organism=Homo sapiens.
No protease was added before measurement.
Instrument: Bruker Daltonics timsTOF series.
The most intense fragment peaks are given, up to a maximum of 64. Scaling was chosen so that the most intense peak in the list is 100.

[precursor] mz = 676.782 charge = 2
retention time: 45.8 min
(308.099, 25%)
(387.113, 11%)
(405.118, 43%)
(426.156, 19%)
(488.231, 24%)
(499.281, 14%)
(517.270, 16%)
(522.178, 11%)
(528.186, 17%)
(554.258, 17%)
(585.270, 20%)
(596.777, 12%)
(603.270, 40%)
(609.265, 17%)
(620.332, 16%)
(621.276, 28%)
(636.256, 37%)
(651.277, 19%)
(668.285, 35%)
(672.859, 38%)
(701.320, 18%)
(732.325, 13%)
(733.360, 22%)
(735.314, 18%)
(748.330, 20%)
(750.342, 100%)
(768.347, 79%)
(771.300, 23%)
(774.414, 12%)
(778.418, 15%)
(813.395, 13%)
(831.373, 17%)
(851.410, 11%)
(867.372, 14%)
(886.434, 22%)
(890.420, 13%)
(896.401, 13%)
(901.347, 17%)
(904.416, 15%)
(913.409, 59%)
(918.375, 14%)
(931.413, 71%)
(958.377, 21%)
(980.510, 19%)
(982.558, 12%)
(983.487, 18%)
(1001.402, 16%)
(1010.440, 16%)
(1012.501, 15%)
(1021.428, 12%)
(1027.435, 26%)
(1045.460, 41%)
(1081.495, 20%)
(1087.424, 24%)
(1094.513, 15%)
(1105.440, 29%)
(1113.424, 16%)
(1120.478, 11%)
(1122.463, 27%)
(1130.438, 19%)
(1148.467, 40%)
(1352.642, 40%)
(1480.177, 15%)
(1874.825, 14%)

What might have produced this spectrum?
ETFKDFYNCW
Match confidence: confident, 99%

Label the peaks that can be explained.
308.099 y2 | 405.118 y3-NH3 | 426.156 DFY internal | 528.186 FYNC internal | 554.258 KDFY internal | 603.270 b5-H2O | 621.276 b5 | 668.285 parent-NH3 2+ | 750.342 b6-H2O | 768.347 b6 | 913.409 b7-H2O | 931.413 b7 | 958.377 y7-NH3 | 1027.435 b8-H2O | 1045.460 b8 | 1105.440 y8-NH3 | 1120.478 a9 | 1122.463 y8 | 1130.438 b9-H2O | 1148.467 b9

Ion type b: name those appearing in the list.
b5, b6, b7, b8 and b9.

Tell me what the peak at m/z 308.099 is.
The peak at m/z 308.099 is assigned to y2, which represents the last 2 residues (CW), charge 1+.